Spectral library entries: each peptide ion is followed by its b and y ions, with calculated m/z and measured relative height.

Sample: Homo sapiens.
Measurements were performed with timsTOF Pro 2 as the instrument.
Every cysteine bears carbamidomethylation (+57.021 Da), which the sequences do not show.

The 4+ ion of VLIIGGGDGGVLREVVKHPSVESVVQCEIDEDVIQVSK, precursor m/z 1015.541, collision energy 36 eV
213.160 → 887 [b2+] | 326.244 → 962 [b3+] | 333.213 → 939 [y3+] |
439.328 → 731 [b4+] | 461.272 → 567 [y4+] | 573.306 → 820 [y10++] |
574.356 → 999 [y5+] | 673.424 → 708 [y6+] | 725.419 → 619 [b8+] |
781.872 → 671 [y13++] | 788.451 → 522 [y7+] | 917.494 → 686 [y8+] |
1032.521 → 418 [y9+] | 1145.605 → 395 [y10+] | 1199.676 → 708 [b24++] |
1207.716 → 395 [b13+] | 1249.210 → 842 [b25++] | 1274.647 → 462 [y11+] |
1434.678 → 380 [y12+]

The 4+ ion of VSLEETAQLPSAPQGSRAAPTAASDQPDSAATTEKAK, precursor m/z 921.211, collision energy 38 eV
429.234 → 215 [b4+] | 558.277 → 380 [b5+] | 659.325 → 331 [b6+] |
730.362 → 674 [b7+] | 819.457 → 313 [y8+] | 858.420 → 502 [b8+] |
894.934 → 662 [y18++] | 947.487 → 570 [b19++] | 971.504 → 662 [b9+] |
1087.538 → 999 [y22++] | 1116.049 → 582 [y23++] | 1118.569 → 435 [y11+] |
1226.626 → 264 [b12+] | 1228.604 → 815 [y25++]

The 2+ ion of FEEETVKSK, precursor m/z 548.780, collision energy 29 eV
277.118 → 697 [b2+] | 406.161 → 691 [b3+] | 461.308 → 999 [y4+] |
562.356 → 407 [y5+] | 691.398 → 487 [y6+] | 820.441 → 629 [y7+] |
949.484 → 364 [y8+]

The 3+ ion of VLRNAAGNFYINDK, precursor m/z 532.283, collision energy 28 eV
376.183 → 537 [y3+] | 398.725 → 481 [b8++] | 483.304 → 393 [b4+] |
489.267 → 828 [y4+] | 554.341 → 694 [b5+] | 625.378 → 379 [b6+] |
652.330 → 999 [y5+] | 667.354 → 130 [b12++] | 682.399 → 721 [b7+] |
691.844 → 379 [y12++] | 748.386 → 379 [y13++] | 796.442 → 407 [b8+] |
799.398 → 254 [y6+] | 913.441 → 319 [y7+] | 943.511 → 231 [b9+] |
970.463 → 398 [y8+] | 1041.500 → 213 [y9+] | 1106.574 → 389 [b10+]

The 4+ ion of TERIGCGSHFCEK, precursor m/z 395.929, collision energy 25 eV
360.660 → 864 [y5++] | 404.176 → 967 [y6++] | 436.186 → 628 [y3+] |
557.304 → 493 [b5+] | 583.254 → 999 [y4+] | 720.313 → 788 [y5+] |
807.345 → 429 [y6+] | 861.388 → 455 [b8+] | 864.367 → 186 [y7+]

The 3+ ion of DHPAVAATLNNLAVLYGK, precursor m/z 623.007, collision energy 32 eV
253.093 → 409 [b2+] | 350.146 → 315 [b3+] | 367.198 → 541 [y3+] |
382.190 → 342 [b8++] | 421.183 → 222 [b4+] | 438.732 → 289 [b9++] |
480.282 → 312 [y4+] | 520.251 → 417 [b5+] | 552.775 → 571 [b11++] |
579.350 → 999 [y5+] | 591.289 → 259 [b6+] | 609.317 → 481 [b12++] |
650.387 → 718 [y6+] | 662.326 → 353 [b7+] | 674.385 → 214 [y13++] |
694.370 → 372 [b14++] | 763.373 → 428 [b8+] | 763.471 → 289 [y7+] |
807.964 → 394 [y16++] | 832.444 → 214 [b16++] | 876.457 → 372 [b9+] |
876.494 → 180 [y17++] | 877.514 → 507 [y8+] | 990.500 → 338 [b10+] |
991.557 → 819 [y9+] | 1104.543 → 297 [b11+] | 1104.641 → 304 [y10+] |
1217.627 → 188 [b12+]

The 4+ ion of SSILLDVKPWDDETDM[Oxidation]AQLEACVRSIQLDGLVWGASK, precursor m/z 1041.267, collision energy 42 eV
288.155 → 576 [b3+] | 401.239 → 513 [b4+] | 514.324 → 839 [b5+] |
548.283 → 978 [y5+] | 629.350 → 257 [b6+] | 728.419 → 444 [b7+] |
800.399 → 999 [b14++] | 814.960 → 715 [y15++] | 817.457 → 937 [y8+] |
930.493 → 853 [y17++] | 931.430 → 700 [b16++] | 932.484 → 229 [y9+] |
953.567 → 347 [b9+] | 966.948 → 721 [b17++] | 995.015 → 645 [y18++] |
1030.978 → 597 [b18++] | 1045.568 → 590 [y10+] | 1051.557 → 458 [y19++] |
1087.520 → 721 [b19++] | 1115.586 → 389 [y20++] | 1139.646 → 381 [b10+] |
1151.105 → 513 [y21++] | 1173.626 → 139 [y11+] | 1224.622 → 270 [y22++] |
1332.660 → 493 [y24++] | 1369.700 → 375 [b12+] | 1498.742 → 493 [b13+]